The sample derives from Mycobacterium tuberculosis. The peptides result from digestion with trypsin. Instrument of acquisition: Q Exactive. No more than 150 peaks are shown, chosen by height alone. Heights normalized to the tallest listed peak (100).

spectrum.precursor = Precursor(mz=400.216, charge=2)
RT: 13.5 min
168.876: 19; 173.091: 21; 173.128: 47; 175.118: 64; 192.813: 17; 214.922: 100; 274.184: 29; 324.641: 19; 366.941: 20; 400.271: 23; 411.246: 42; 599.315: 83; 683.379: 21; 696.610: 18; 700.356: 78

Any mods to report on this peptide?
The answer is no.

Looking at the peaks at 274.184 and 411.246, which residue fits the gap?
The gap comes to 137.062. The residue that fits is histidine (H), residue mass 137.059.

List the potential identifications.
VTGMHVR
Probability: 99%

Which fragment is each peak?
173.13 is a2, 175.12 is y1, 274.18 is y2, 411.25 is y3, 599.32 is y5, 700.36 is y6

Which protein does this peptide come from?
Lipoprotein LprA (lprA, P9WK55), residues 60 to 66.